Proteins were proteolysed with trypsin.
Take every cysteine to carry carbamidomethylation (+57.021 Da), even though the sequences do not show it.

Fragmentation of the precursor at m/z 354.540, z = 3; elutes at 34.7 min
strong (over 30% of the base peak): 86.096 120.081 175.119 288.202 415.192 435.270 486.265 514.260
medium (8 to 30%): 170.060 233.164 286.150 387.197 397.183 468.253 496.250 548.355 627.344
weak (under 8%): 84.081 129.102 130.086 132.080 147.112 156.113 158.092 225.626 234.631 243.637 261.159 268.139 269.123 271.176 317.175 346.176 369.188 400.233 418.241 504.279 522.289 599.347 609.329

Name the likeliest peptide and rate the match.
EREVLFLR
Match confidence: 99%

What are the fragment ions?
175.12 → y1
288.20 → y2
435.27 → y3
548.36 → y4
286.15 → b2
415.19 → b3
514.26 → b4
627.34 → b5
158.09 → y1-NH3
271.18 → y2-NH3
418.24 → y3-NH3
268.14 → b2-H2O
269.12 → b2-NH3
397.18 → b3-H2O
496.25 → b4-H2O
609.33 → b5-H2O
387.20 → a3
486.27 → a4
599.35 → a5
233.16 → LF-CO internal
261.16 → LF internal
86.10 → imm L/I
120.08 → imm F

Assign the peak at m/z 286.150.
m/z 286.150: b2, the first 2 residues (ER), charge 1+.

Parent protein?
PWWP domain-containing protein (SMACR_04341, A0A8S9A1I4), residues 440 to 447.

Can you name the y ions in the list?
y1, y2, y3 and y4.

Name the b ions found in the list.
b2, b3, b4 and b5.